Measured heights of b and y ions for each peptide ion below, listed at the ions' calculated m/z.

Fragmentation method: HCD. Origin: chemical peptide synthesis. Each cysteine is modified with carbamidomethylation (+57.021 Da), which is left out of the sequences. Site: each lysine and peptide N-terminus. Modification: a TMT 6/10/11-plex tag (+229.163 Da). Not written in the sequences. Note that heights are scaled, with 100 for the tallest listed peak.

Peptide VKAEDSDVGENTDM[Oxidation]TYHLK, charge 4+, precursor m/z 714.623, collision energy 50
#1 313.713 Th / 10 <y3++>
#2 329.239 Th / 11 <b1>
#3 343.752 Th / 6 <b2++>
#4 376.276 Th / 59 <y1>
#5 379.270 Th / 5 <b3++>
#6 443.792 Th / 8 <b4++>
#7 489.360 Th / 59 <y2>
#8 501.305 Th / 30 <b5++>
#9 544.821 Th / 7 <b6++>
#10 602.335 Th / 100 <b7++>
#11 626.419 Th / 18 <y3>
#12 651.869 Th / 10 <b8++>
#13 680.380 Th / 16 <b9++>
#14 686.497 Th / 4 <b2>
#15 744.901 Th / 8 <b10++>
#16 757.534 Th / 2 <b3>
#17 789.482 Th / 5 <y4>
#18 801.922 Th / 2 <b11++>
#19 886.576 Th / 2 <b4>
#20 890.530 Th / 1 <y5>
#21 909.960 Th / 1 <b13++>
#22 1001.603 Th / 5 <b5>
#23 1088.635 Th / 1 <b6>
#24 1203.662 Th / 12 <b7>

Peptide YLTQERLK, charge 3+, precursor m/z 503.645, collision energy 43
#1 245.184 Th / 1 <y2++>
#2 323.234 Th / 24 <y3++>
#3 376.276 Th / 100 <y1>
#4 387.755 Th / 5 <y4++>
#5 393.234 Th / 87 <b1>
#6 451.785 Th / 7 <y5++>
#7 489.360 Th / 69 <y2>
#8 502.309 Th / 11 <y6++>
#9 506.318 Th / 68 <b2>
#10 510.787 Th / 19 <b6++>
#11 558.851 Th / 21 <y7++>
#12 567.329 Th / 2 <b7++>
#13 607.365 Th / 36 <b3>
#14 645.461 Th / 2 <y3>
#15 735.424 Th / 16 <b4>
#16 864.466 Th / 12 <b5>
#17 902.562 Th / 2 <y5>
#18 1116.694 Th / 4 <y7>

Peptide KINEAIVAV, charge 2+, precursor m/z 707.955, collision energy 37
#1 189.123 Th / 4 <y2>
#2 472.302 Th / 35 <b4++>
#3 507.821 Th / 100 <b5++>
#4 564.363 Th / 66 <b6++>
#5 587.428 Th / 2 <b1>
#6 613.897 Th / 22 <b7++>
#7 649.416 Th / 5 <b8++>
#8 943.598 Th / 3 <b4>
#9 1014.635 Th / 6 <b5>
#10 1127.719 Th / 3 <b6>